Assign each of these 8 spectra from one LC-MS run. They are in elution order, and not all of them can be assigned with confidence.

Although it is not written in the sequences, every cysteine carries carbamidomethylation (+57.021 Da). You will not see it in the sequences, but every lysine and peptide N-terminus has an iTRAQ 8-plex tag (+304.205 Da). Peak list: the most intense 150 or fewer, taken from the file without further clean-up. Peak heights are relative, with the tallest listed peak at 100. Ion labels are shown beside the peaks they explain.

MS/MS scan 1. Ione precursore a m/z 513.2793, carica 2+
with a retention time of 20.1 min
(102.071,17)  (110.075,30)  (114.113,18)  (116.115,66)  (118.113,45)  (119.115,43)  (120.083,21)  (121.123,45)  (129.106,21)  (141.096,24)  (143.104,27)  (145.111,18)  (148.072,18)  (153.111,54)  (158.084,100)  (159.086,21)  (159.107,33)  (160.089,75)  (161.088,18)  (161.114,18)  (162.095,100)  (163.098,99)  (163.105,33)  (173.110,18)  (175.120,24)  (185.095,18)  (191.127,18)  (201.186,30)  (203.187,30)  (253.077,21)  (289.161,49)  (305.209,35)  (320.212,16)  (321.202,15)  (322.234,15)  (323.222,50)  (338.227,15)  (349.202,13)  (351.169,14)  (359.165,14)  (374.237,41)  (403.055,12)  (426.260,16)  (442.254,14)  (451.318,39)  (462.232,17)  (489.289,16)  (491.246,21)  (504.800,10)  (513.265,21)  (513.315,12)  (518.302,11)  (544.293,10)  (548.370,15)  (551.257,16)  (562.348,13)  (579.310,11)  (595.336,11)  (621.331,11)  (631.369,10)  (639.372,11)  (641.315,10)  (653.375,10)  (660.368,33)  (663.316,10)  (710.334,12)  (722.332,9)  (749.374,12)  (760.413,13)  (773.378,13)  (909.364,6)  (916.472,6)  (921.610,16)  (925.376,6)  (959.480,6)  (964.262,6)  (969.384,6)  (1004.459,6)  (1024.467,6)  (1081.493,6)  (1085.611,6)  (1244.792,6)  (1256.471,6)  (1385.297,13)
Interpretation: not identified

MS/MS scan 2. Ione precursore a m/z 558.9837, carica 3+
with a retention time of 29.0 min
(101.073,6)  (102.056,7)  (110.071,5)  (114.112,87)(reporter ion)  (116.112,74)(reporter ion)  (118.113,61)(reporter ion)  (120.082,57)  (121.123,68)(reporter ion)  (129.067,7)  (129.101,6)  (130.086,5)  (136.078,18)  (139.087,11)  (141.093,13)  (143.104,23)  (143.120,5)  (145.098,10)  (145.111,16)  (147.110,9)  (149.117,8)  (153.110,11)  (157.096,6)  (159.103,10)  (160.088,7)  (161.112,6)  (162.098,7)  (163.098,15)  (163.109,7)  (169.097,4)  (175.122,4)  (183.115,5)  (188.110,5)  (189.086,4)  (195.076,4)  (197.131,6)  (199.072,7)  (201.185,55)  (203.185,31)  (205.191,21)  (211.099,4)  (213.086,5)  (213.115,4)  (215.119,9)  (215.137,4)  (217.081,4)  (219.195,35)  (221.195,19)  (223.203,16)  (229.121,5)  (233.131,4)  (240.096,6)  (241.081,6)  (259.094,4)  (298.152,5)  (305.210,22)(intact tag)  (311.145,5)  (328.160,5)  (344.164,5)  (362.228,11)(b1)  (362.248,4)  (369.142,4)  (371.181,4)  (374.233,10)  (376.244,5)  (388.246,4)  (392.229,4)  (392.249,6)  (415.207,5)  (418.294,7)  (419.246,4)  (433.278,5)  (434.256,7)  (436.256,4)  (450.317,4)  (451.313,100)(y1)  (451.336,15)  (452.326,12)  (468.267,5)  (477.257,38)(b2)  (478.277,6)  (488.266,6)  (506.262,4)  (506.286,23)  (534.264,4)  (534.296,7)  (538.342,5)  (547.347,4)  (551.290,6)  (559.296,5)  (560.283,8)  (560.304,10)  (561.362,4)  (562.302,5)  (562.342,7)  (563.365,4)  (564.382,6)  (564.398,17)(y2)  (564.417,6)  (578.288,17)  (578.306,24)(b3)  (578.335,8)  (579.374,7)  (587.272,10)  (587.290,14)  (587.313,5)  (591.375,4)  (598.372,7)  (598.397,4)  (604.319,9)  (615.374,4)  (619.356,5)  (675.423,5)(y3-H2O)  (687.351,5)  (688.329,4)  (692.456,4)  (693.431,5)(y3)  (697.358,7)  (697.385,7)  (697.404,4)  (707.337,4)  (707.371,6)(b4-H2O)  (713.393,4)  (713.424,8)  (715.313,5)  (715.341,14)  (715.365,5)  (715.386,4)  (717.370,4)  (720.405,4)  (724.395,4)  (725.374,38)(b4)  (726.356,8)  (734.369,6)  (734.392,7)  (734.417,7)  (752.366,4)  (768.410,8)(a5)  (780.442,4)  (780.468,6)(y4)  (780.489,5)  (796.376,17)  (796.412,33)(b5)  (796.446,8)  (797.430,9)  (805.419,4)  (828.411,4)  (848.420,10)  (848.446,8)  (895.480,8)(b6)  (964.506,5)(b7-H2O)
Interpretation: GDTFAVSEIK
Assignment confidence: 95%
Precursor mass error: -9.4 ppm
Protein's organism: Felis catus
Residues whose order the peaks leave open: none

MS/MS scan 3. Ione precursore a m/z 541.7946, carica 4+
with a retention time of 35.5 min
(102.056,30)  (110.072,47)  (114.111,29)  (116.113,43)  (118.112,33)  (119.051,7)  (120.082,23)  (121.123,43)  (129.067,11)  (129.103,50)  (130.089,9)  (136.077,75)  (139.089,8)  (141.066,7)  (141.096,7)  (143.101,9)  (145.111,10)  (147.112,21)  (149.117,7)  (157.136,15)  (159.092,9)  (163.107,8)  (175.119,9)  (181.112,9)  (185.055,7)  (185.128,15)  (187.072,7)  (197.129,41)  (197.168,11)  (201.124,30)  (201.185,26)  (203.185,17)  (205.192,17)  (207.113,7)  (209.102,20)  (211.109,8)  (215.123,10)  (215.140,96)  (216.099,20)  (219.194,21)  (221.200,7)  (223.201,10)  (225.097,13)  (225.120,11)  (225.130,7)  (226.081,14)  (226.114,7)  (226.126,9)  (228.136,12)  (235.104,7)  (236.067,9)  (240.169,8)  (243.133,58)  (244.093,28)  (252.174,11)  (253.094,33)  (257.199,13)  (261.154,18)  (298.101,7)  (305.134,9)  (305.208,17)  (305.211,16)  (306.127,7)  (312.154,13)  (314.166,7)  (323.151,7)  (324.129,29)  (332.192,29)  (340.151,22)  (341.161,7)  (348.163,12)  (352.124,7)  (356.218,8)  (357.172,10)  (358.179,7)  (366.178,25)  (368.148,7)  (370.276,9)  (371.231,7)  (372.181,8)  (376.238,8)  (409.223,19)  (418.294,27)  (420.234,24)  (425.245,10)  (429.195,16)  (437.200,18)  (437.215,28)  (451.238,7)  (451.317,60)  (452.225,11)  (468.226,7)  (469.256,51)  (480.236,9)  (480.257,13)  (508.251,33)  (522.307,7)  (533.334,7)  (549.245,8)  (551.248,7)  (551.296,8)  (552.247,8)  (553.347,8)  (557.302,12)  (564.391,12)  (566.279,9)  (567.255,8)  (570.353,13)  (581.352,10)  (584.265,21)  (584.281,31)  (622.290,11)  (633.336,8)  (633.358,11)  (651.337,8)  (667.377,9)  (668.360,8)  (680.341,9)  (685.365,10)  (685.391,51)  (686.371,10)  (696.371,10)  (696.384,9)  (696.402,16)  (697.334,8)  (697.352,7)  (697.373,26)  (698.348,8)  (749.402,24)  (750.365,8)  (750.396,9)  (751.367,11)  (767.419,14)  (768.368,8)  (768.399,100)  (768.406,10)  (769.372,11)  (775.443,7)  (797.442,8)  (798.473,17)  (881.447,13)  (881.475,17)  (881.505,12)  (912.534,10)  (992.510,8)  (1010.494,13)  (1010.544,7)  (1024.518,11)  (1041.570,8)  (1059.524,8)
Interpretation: unidentified

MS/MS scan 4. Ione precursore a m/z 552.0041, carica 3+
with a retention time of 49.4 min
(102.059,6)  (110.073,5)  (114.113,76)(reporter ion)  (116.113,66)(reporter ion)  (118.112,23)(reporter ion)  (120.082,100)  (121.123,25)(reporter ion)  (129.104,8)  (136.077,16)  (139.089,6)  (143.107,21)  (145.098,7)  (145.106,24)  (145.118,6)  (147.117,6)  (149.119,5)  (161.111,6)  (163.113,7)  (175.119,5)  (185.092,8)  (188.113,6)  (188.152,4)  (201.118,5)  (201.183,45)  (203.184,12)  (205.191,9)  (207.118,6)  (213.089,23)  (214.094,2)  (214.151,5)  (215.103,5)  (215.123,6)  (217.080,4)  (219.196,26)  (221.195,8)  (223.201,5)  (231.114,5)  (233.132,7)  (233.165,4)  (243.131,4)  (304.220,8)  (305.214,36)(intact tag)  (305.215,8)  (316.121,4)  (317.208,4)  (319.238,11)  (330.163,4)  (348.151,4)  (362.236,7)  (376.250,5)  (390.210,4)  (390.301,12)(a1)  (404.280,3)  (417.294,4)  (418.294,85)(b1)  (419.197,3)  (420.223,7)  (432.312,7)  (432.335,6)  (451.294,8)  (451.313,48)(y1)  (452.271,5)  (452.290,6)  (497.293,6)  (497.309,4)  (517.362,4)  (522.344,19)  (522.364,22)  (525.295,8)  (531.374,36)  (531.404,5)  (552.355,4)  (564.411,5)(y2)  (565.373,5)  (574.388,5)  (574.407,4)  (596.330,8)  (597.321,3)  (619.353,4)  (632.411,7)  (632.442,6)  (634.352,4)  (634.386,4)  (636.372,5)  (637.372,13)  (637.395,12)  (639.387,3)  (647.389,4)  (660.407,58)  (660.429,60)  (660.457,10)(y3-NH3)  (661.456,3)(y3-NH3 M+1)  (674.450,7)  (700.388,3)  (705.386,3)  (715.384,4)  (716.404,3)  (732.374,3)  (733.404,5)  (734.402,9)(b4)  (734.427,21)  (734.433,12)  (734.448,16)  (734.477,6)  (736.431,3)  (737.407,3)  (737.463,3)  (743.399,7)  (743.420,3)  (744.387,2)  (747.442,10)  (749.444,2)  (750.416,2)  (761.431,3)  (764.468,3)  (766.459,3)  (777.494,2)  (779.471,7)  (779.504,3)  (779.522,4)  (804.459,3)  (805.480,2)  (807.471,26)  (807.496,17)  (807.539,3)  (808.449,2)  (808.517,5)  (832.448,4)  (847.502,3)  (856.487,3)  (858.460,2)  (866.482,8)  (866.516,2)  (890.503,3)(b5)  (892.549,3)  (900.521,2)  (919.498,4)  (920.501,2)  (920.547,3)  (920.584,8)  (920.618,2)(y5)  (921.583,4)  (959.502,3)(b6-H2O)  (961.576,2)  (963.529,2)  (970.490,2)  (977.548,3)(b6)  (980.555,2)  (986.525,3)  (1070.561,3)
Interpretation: LDNSRSILK
Assignment confidence: 30%

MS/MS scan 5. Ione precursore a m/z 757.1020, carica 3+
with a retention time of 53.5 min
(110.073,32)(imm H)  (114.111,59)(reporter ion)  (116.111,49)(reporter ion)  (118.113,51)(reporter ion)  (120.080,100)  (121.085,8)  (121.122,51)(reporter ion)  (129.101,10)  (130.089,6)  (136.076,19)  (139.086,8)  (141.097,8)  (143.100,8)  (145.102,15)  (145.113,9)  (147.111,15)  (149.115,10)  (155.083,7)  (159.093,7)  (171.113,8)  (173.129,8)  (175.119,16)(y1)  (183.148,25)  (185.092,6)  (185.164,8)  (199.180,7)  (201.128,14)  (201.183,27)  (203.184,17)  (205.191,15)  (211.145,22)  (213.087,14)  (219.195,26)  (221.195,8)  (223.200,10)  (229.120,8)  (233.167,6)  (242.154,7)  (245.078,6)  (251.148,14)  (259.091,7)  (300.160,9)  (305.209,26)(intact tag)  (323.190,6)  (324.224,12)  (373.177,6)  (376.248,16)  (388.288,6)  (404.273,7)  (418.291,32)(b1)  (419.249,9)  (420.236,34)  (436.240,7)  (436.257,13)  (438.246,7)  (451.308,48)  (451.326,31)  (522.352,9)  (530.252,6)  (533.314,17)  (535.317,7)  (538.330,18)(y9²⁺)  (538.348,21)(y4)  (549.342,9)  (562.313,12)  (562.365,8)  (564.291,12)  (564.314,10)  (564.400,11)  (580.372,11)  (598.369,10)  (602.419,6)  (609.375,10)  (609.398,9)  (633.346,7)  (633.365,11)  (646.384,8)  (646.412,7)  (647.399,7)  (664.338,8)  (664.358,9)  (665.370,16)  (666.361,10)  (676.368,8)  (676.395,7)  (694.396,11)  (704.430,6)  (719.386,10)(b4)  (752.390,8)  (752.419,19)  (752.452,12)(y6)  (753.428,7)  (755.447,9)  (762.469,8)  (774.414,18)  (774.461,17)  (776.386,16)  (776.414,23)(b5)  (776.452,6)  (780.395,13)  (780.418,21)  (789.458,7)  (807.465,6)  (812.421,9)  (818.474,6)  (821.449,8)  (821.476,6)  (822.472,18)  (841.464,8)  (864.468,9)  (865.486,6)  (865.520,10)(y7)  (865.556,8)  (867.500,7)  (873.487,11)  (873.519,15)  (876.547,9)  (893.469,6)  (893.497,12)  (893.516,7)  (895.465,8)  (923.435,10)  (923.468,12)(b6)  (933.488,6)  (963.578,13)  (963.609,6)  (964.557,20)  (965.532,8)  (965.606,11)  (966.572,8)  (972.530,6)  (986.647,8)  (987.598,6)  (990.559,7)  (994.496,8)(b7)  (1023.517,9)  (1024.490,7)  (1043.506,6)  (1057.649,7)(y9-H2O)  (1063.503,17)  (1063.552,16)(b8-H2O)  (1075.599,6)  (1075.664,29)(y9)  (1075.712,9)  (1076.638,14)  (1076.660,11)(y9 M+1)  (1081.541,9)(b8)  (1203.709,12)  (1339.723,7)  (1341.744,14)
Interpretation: LEGDGFASIPLLVDHLLR
Assignment confidence: 85%
Precursor mass error: +2.5 ppm
Protein's organism: Felis catus
Residues whose order the peaks leave open: E2-D4, P10-L11, V13-D14, H15-L17

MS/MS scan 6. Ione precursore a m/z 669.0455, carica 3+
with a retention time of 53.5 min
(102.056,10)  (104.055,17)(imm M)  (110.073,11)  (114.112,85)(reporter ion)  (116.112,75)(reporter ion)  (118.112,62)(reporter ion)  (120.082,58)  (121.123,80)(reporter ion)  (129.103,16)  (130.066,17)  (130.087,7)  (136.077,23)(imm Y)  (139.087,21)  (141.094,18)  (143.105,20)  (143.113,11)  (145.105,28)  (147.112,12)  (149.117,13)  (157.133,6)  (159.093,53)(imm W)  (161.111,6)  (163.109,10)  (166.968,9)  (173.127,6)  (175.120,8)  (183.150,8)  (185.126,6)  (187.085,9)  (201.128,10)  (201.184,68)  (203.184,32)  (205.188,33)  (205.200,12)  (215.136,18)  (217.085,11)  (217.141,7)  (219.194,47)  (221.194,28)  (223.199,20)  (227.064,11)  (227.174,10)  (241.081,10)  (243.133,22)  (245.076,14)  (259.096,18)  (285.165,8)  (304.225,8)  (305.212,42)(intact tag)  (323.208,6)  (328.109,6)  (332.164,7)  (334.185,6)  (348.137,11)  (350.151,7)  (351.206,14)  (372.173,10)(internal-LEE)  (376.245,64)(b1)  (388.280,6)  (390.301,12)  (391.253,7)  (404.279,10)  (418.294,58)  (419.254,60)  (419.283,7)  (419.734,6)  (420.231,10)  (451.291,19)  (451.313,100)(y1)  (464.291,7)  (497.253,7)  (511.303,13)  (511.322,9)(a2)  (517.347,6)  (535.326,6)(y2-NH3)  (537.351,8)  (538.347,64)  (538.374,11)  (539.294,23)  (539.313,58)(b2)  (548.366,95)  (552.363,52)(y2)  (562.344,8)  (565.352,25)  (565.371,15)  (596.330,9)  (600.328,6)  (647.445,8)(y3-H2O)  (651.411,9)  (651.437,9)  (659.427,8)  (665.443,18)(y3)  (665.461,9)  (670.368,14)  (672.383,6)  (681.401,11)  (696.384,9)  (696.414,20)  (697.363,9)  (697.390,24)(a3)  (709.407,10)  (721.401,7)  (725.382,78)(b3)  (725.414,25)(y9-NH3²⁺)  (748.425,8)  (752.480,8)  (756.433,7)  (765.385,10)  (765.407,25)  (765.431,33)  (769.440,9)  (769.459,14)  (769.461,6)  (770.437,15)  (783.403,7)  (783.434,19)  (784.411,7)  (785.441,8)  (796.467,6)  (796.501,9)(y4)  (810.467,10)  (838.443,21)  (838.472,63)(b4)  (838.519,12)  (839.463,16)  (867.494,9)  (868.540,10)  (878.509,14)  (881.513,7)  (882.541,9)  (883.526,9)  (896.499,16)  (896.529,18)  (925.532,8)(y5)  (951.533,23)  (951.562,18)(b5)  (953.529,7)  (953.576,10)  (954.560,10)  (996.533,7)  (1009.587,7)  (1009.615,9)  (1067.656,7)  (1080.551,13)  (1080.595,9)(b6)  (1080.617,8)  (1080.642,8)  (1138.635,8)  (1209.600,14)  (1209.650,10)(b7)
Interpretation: AYWLLEEMLTK
Assignment confidence: 98%
Precursor mass error: -3.4 ppm
Protein's organism: Felis catus
Residues whose order the peaks leave open: none

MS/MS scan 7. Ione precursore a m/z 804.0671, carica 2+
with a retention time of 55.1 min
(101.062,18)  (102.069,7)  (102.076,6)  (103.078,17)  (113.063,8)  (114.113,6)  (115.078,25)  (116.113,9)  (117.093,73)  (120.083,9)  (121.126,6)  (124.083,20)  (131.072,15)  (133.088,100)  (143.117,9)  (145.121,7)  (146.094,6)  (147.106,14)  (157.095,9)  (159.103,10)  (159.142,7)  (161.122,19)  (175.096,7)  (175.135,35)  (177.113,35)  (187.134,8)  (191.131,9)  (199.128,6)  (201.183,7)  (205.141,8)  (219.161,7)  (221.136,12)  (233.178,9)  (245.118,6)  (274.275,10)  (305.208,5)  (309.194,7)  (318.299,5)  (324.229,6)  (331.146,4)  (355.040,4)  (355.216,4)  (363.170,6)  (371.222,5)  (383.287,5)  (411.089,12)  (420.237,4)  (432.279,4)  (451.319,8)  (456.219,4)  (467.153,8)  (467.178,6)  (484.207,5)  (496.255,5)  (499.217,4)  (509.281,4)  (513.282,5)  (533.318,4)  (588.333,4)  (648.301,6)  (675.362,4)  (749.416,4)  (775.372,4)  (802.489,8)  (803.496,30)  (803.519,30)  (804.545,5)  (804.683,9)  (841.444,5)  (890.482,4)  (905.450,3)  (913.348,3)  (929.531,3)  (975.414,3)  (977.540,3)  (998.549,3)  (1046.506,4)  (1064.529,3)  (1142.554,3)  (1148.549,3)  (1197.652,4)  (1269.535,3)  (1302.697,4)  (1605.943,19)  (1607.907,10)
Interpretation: no peptide assigned

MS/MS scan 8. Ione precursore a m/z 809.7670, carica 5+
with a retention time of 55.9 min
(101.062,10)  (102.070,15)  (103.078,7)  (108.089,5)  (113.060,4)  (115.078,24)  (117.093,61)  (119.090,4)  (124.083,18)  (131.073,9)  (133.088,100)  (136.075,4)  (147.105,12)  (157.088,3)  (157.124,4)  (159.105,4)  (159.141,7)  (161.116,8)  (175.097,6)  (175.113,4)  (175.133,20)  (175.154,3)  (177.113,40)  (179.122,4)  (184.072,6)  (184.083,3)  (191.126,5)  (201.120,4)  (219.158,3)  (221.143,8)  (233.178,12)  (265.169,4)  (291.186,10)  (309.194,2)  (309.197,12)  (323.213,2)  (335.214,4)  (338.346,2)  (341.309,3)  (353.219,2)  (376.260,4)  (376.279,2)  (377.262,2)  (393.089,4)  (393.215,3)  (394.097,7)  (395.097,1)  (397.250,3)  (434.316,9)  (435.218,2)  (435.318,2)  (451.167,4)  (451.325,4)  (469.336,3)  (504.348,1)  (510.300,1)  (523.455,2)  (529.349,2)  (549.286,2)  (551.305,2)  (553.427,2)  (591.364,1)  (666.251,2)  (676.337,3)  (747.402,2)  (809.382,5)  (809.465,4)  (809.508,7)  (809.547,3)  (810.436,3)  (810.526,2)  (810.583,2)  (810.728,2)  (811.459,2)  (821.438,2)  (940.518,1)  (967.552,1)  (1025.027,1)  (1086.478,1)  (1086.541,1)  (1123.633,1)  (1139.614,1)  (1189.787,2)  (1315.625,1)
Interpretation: no reliable match

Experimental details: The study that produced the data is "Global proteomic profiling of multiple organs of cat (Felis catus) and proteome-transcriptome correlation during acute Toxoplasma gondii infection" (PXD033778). Taxon: Felis catus. The proteins underwent trypsin digestion. Source instrument: TripleTOF 5600.